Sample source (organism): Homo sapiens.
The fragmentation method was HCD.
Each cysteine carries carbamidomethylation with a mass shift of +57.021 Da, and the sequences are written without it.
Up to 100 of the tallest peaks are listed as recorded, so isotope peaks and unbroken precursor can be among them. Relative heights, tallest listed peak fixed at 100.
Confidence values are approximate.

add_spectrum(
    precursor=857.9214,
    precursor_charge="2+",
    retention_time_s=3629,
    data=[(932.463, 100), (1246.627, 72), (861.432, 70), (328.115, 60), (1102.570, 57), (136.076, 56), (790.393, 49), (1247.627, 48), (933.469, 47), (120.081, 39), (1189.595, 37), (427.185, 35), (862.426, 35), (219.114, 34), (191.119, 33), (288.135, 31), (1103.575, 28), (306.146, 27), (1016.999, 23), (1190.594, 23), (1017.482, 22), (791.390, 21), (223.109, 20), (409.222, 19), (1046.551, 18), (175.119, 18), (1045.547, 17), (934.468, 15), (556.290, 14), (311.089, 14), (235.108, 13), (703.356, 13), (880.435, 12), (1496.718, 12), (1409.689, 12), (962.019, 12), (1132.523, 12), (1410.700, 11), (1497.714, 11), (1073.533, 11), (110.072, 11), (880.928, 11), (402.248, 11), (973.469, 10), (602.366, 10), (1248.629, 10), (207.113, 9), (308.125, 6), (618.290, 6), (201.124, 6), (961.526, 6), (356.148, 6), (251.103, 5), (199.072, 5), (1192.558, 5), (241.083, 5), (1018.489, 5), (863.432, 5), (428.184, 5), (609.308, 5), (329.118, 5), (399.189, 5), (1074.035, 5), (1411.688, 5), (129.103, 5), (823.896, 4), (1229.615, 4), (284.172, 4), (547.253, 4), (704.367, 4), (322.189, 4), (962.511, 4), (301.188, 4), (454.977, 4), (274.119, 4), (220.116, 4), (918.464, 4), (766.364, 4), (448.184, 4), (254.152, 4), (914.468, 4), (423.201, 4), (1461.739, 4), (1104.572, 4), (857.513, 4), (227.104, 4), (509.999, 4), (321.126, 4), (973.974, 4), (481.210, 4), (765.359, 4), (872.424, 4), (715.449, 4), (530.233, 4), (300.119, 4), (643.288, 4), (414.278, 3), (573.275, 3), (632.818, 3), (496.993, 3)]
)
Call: AFSYGSGLAASFFSFR
Confidence: confident, 99%
Runners-up: none
PTMs: none; Molecular formula: C82H111N19O22; Monoisotopic mass: 1713.8151 Da; Share of listed intensity explained: 68%; Bond coverage: 14 of 15; Source protein: Hydroxymethylglutaryl-CoA synthase, mitochondrial (HMGCS2, P54868); Observed mass: 1713.828 Da
Peak identities: 120.081 (imm F) | 136.076 (imm Y) | 175.119 (y1) | 191.119 (a2) | 207.113 (int(FS-CO)) | 219.114 (b2) | 220.116 (b2 M+1) | 223.109 (int(SY-CO)) | 235.108 (int(FS)) | 251.103 (int(SY)) | 288.135 (b3-H2O) | 306.146 (b3) | 308.125 (int(SYG)) | 322.189 (y2) | 409.222 (y3) | 556.290 (y4) | 703.356 (y5) | 765.359 (b8-H2O) | 790.393 (y6) | 791.390 (y6 M+1) | 861.432 (y7) | 914.468 (y8-H2O) | 932.463 (y8) | 933.469 (y8 M+1) | 934.468 (y8 M+2) | 1045.547 (y9) | 1046.551 (y9 M+1) | 1102.570 (y10) | 1103.575 (y10 M+1) | 1104.572 (y10 M+2) | 1189.595 (y11) | 1190.594 (y11 M+1) | 1229.615 (y12-NH3) | 1246.627 (y12) | 1247.627 (y12 M+1) | 1248.629 (y12 M+2) | 1409.689 (y13) | 1410.700 (y13 M+1) | 1496.718 (y14) | 1497.714 (y14 M+1)